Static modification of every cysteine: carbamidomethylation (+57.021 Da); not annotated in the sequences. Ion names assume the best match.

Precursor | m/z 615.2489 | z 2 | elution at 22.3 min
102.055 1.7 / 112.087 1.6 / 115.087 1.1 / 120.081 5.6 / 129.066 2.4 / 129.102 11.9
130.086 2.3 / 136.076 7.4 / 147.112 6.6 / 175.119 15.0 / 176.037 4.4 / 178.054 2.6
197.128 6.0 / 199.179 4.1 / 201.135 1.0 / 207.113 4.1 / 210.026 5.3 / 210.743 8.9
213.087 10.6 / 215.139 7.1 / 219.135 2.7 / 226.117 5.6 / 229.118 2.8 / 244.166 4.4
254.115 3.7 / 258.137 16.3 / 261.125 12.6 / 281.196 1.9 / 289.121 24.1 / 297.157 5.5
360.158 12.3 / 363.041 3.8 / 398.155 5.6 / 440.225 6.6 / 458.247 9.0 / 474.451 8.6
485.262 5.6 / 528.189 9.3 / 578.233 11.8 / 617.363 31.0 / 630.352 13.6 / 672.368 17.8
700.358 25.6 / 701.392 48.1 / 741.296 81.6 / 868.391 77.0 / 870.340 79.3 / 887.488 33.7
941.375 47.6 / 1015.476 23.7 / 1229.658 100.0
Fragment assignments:
y1	175.119
y4	578.233
y5	741.296
y6	870.340
y7	941.375
b1	176.037
b2	289.121
b3	360.158
a2	261.125
imm(E)	102.055
imm(R-NH3)	112.087
imm(Y)	136.076
Putative peptide: (fo)-M(ox)LAEYENCR
ID confidence: 90%
Modified residues: formylation on the N-terminus and oxidation on M1 | Calculated monoisotopic mass: 1228.4853 Da | Error: -1.6 ppm | Share of listed intensity explained: 36% | Backbone bonds with an ion: 6 of 8 | Source protein: Uncharacterized protein (CHLRE_07g339150v5, A8ITH8) | Species: Chlamydomonas reinhardtii | Order not shown by the fragments: E6-C8

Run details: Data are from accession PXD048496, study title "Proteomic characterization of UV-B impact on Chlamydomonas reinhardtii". In terms of species, the sample is from Chlamydomonas reinhardtii. Digestion enzyme: trypsin. The data come from Q Exactive HF.